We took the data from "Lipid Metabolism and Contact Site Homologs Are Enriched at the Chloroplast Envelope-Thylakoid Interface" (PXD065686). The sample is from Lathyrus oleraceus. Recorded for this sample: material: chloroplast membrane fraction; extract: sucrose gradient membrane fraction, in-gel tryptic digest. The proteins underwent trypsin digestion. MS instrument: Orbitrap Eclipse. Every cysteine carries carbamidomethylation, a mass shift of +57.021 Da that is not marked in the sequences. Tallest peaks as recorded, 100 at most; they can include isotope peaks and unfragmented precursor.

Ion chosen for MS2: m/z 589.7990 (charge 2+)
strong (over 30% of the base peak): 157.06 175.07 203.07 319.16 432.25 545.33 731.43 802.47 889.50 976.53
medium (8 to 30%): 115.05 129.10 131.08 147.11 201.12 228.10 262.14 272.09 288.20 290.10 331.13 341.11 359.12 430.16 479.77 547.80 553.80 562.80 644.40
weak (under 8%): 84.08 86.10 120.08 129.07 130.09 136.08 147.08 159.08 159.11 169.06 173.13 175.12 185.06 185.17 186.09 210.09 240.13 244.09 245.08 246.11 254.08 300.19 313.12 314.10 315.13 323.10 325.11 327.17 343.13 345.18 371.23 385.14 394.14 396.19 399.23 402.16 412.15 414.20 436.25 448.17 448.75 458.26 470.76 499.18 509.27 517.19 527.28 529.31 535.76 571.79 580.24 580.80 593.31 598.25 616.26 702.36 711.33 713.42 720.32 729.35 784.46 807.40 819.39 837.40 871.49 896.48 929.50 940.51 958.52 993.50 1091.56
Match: SDSSASVIIGDK [confident]
Modifications: none
Formula: C48H83N13O21
Precursor error: +0.7 ppm
Intensity explained: 68%
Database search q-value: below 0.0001
Source protein: Voltage-dependent anion-selective channel protein 2 (KIW84_025012, A0A9D4YH14)
Position in protein: 199-210
Protein's organism: Pisum sativum
Precursor neutral mass: 1177.583 Da
Residues the ladder does not order: none
Peak labels: y1 at 147.11, y2 at 262.14, y3 at 319.16, y4 at 432.25, y5 at 545.33, y6 at 644.40, y7 at 731.43, y8 at 802.47, y9 at 889.50, y10 at 976.53, y11 at 1091.56, b2 at 203.07, b3 at 290.10, b5 at 448.17, y1-H2O at 129.10, y1-NH3 at 130.09, y7-H2O at 713.42, y8-H2O at 784.46, y9-H2O at 871.49, y9-H2O 2+ at 436.25, y10-H2O at 958.52, y10-H2O 2+ at 479.77, b2-H2O at 185.06, b3-H2O at 272.09, b4-H2O at 359.12, b5-H2O at 430.16, b6-H2O at 517.19, b7-H2O at 616.26, b8-H2O at 729.35, a2 at 175.07, parent-H2O 2+ at 580.80, internal SA-CO at 131.08, internal SA at 159.08, internal SSA-H2O at 228.10, internal SSA at 246.11, internal SVI at 300.19, internal SASV at 345.18, internal ASVI at 371.23, internal IIGD at 399.23, imm(K-NH3) at 84.08, imm(L/I) at 86.10